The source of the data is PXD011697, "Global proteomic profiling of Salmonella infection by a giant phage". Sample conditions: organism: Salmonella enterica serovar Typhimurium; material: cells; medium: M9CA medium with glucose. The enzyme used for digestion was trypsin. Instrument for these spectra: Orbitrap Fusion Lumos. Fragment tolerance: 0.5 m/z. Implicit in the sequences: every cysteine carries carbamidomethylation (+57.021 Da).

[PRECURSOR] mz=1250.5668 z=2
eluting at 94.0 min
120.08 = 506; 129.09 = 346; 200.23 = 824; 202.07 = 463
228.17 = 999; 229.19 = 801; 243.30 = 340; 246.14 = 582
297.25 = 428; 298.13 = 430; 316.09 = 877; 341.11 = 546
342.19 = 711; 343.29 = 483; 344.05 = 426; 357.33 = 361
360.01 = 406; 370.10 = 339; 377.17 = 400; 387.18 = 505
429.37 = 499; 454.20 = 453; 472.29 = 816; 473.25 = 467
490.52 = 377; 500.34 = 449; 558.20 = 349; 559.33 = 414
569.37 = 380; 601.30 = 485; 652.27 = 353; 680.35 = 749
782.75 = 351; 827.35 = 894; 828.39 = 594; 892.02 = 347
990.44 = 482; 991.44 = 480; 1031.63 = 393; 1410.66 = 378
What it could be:
  NLSVEHFYSDAFTASNNIEDNL (90%)
Monoisotopic mass: 2499.1190 Da; Error: +0.0 ppm; Intensity explained: 31%; Cleavages seen: 6 of 21; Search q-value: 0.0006; Neutral mass: 2499.119 Da; Order taken from the database: N1-L2, S3-H6, S9-F12, T13-D20, N21-L22
Ions assigned:
120.08 = 506 "imm(F)"; 129.09 = 346 "?"; 200.23 = 824 "a2"; 202.07 = 463 "?"
228.17 = 999 "b2"; 229.19 = 801 "?"; 243.30 = 340 "?"; 246.14 = 582 "y2"
297.25 = 428 "?"; 298.13 = 430 "b3-NH3"; 316.09 = 877 "?"; 341.11 = 546 "?"
342.19 = 711 "?"; 343.29 = 483 "?"; 344.05 = 426 "?"; 357.33 = 361 "?"
360.01 = 406 "?"; 370.10 = 339 "?"; 377.17 = 400 "?"; 387.18 = 505 "?"
429.37 = 499 "?"; 454.20 = 453 "?"; 472.29 = 816 "?"; 473.25 = 467 "?"
490.52 = 377 "?"; 500.34 = 449 "?"; 558.20 = 349 "?"; 559.33 = 414 "?"
569.37 = 380 "?"; 601.30 = 485 "?"; 652.27 = 353 "?"; 680.35 = 749 "b6"
782.75 = 351 "?"; 827.35 = 894 "b7"; 828.39 = 594 "b7 isotope"; 892.02 = 347 "?"
990.44 = 482 "b8"; 991.44 = 480 "?"; 1031.63 = 393 "?"; 1410.66 = 378 "b12"